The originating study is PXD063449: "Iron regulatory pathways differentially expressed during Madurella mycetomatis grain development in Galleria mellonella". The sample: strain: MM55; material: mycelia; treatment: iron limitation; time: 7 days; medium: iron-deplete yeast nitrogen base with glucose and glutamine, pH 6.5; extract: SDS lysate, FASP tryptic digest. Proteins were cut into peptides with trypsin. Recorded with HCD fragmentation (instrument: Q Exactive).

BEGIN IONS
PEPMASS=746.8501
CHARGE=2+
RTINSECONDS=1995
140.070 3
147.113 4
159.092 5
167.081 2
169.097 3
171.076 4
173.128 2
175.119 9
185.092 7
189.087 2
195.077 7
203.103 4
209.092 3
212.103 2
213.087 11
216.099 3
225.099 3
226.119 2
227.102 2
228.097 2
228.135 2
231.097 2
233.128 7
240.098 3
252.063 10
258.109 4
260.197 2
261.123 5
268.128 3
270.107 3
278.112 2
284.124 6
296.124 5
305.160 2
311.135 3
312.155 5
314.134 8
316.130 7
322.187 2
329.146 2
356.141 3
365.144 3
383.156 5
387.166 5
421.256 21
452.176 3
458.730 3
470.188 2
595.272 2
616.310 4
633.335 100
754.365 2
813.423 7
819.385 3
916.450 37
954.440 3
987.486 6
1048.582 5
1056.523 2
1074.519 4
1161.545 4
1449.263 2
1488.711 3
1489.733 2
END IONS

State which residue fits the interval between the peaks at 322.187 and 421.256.
Taking the difference yields 99.069, in agreement with valine (V), residue mass 99.068.

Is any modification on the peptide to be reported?
No.

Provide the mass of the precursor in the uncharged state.
Take the m/z, subtract 1.00728, multiply what remains by 2, and you get 1491.686 Da.

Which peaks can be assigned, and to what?
* 175.12 = y1 +R
* 322.19 = y2 +F
* 421.26 = y3 +V
* 633.34 = y5 +PD
* 916.45 = y8 +PAD
* 458.73 = y8^2+
* 987.49 = y9 +A
* 1074.52 = y10 +S
* 1161.55 = y11 +S
* 231.10 = b2 +ET
* 305.16 = y2-NH3
* 616.31 = y5-NH3
* 213.09 = b2-H2O
* 314.13 = b3-H2O
* 203.10 = a2
* 169.10 = internal AP
* 171.08 = internal TS-H2O
* 189.09 = internal TS
* 284.12 = internal PAD
* 312.16 = internal PDV
* 595.27 = internal PADPDV

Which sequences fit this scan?
ETTSSAPADPDVFR
Conf.: 99%
Other candidates: none

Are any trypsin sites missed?
The peptide contains none.

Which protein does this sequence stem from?
MMS19 nucleotide excision repair protein (MMYC01_209383, A0A175VRK3), residues 926 to 939.